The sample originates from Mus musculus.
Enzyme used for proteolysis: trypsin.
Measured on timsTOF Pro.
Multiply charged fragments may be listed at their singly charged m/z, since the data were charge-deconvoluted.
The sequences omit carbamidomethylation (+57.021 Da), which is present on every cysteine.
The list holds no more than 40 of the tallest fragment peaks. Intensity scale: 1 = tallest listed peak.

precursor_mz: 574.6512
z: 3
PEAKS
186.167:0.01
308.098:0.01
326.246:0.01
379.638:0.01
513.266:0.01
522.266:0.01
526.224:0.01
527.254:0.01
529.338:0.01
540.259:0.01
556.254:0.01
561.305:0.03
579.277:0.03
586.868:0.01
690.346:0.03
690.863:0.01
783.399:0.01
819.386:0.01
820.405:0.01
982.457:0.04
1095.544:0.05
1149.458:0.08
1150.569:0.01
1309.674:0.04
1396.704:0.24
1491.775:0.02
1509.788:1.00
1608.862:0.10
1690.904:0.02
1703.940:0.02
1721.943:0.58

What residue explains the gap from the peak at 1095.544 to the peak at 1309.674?
A gap of 214.130 fits lysine (K) with hydroxyisobutyrylation, residue mass 214.132.

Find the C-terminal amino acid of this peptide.
Arginine, written R.

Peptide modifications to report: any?
Yes, the following: hydroxyisobutyrylation on K5.

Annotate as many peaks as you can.
1509.788 -> y12, 1721.943 -> precursor, 1396.704 -> y11, 1608.862 -> y13, 1095.544 -> y9, 1309.674 -> y10, 982.457 -> y8, 690.346 -> y6, 561.305 -> y5, 1491.775 -> y12-H2O, 326.246 -> b3, 819.386 -> y7

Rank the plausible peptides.
- LVLSK[hydroxyisobutyryl]LYEEGSNKR (confidence 90%)

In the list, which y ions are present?
y5, y6, y7, y8, y9, y10, y11, y12 and y13.

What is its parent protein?
Proteasome subunit alpha type-3 (Psma3, O70435), residues 53 to 66.